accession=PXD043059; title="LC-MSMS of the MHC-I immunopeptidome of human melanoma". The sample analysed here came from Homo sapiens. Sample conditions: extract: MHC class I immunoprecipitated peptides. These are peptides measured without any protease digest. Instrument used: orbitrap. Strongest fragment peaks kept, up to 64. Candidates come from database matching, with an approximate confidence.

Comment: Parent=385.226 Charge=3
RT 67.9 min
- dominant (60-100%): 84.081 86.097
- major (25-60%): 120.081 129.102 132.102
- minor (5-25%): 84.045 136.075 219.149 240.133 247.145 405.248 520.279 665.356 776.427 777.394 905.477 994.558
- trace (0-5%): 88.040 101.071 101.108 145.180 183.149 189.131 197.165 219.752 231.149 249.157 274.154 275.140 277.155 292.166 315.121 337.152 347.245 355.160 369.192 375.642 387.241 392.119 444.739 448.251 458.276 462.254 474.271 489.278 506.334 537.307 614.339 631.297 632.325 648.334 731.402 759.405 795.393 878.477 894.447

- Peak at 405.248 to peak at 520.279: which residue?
  That is a gap of 115.031, so it matches aspartate (D) (residue mass 115.027).

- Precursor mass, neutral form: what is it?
  From (m/z − 1.00728) × 3 we get 1152.656 Da.

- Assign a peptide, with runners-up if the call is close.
  KYIDQKFVL
Probability: 0.99

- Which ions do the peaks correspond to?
  imm L/I at 86.10; imm K-17 at 84.08; y1 at 132.10; imm F at 120.08; int. FV-28 at 219.15; b4 at 520.28; b6 at 776.43; int. FV at 247.15; b3 at 405.25; imm Q-17 at 84.05; imm Y at 136.08; b7-18 at 905.48; b5 at 648.33; b2 at 292.17; imm D at 88.04; imm Q at 101.07; y6-18 at 731.40; b3-18 at 387.24; a1 at 101.11; b7^2+ at 462.25; y4 at 506.33; b2-17 at 275.14; int. YI at 277.16; b2-18 at 274.15; b6-17 at 759.41

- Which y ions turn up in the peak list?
  y1 and y4.

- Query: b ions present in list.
  b2, b3, b4, b5, b6 and b7.

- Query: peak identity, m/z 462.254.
  m/z 462.254 is assigned as b7^2+, that is, the first 7 residues (KYIDQKF), charge 2+.

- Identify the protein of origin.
  Serine/threonine-protein phosphatase 2A 56 kDa regulatory subunit delta isoform (PPP2R5D, Q14738), residues 233 to 241 (not unique: other genes encoding it, 2).